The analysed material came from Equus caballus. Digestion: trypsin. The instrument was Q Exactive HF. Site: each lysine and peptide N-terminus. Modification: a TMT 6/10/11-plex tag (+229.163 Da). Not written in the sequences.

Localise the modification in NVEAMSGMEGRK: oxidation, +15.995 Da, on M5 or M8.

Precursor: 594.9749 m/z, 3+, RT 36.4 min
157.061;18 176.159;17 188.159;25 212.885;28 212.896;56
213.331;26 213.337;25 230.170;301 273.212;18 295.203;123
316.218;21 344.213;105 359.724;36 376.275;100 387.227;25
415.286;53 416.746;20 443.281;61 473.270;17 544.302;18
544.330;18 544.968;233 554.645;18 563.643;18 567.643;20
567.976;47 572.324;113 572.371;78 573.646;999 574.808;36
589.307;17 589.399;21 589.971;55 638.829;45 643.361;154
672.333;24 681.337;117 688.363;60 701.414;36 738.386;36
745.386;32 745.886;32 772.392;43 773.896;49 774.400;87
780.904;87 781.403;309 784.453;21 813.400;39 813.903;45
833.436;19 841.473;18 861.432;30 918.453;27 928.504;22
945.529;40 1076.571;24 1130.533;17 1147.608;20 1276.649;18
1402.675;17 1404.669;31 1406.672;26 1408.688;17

The site is M8: NVEAMSGM[Oxidation]EGRK. With the modification on M8 there is a fit to b5 at 774.400, b6 at 861.432 and b7 at 918.453; with it on M5 there is not.

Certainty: secure, 99%
Peak identities: intact tag 230.170, y3++ 295.203, a1 316.218, b1 344.213, y4++ 359.724, y1 376.275, a2 415.286, b2 443.281, a3 544.330, b3 572.324, y3-NH3 572.371, precursor-CH4SO+++ 573.646, precursor-NH3+++ 589.307, y3 589.399, b4 643.361, y4-NH3 701.414, b5 774.400, a6 833.436, b6 861.432, b7 918.453, y7-CH4SO 945.529, y8-CH4SO 1076.571, b9-CH4SO 1130.533, y9-CH4SO 1147.608, y10-CH4SO 1276.649